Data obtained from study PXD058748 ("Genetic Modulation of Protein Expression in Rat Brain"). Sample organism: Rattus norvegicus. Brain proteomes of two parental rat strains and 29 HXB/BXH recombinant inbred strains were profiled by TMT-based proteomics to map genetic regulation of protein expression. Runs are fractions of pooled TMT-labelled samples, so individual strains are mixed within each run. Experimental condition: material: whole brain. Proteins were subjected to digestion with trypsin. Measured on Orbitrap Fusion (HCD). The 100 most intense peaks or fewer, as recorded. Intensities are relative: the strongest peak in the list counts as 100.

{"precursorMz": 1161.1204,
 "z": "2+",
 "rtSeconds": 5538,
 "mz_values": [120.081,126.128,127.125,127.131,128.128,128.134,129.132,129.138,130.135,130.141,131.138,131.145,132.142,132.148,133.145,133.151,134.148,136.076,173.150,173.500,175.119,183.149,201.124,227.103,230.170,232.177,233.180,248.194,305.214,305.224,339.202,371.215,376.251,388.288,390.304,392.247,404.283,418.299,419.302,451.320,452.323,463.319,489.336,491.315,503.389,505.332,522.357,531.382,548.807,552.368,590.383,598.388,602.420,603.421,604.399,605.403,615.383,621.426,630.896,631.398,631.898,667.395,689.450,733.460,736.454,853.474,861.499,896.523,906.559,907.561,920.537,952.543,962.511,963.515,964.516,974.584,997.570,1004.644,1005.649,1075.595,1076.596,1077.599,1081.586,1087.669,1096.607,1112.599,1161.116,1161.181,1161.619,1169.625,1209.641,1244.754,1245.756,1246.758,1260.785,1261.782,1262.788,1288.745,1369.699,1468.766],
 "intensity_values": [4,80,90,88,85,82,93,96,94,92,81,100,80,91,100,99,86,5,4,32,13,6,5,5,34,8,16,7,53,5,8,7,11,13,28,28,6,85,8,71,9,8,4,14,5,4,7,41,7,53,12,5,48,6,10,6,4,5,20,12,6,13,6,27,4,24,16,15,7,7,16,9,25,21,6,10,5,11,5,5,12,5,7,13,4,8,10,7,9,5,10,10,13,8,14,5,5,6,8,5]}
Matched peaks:
| m/z | ion |
|---|---|
| 451.320 | y1 |
| 552.368 | y2 |
| 667.395 | y3 |
| 853.474 | y4 |
| 952.543 | y5 |
| 1081.586 | y6 |
| 1209.641 | y8 |
| 418.299 | b1 |
| 531.382 | b2 |
| 602.420 | b3 |
| 733.460 | b4 |
| 896.523 | b5 |
| 997.570 | b6 |
| 1112.599 | b7 |
| 1169.625 | b8 |
| 1369.699 | b10 |
| 1468.766 | b11 |
| 390.304 | a1 |
| 503.389 | a2 |
| 1161.116 | parent^2+ |
| 136.076 | imm Y |
| 305.214 | whole tag |
| 126.128 | tag reporter |
| 127.125 | tag reporter |
| 127.131 | tag reporter |
| 128.128 | tag reporter |
| 128.134 | tag reporter |
| 129.132 | tag reporter |
| 129.138 | tag reporter |
| 130.135 | tag reporter |
| 130.141 | tag reporter |
| 131.138 | tag reporter |
| 131.145 | tag reporter |
| 132.142 | tag reporter |
| 132.148 | tag reporter |
| 133.145 | tag reporter |
| 133.151 | tag reporter |
| 134.148 | tag reporter |
| 419.302 | b1 isotope |
| 452.323 | y1 isotope |
| 603.421 | b3 isotope |
| 1161.619 | parent^2+ isotope |
Leading candidate: (tmtpro)-LIAMYTDGAEVWDTK(tmtpro) (99%)
Mods: a TMTpro tag on the N-terminus and a TMTpro tag on K15
Elemental formula: C93[13C]14H167N19[15N]4O31S
Calculated mass: 2320.2270 Da
Mass error: -0.3 ppm
Matched intensity: 78%
Bond coverage: 14 of 14
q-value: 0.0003
Measured neutral mass: 2320.226 Da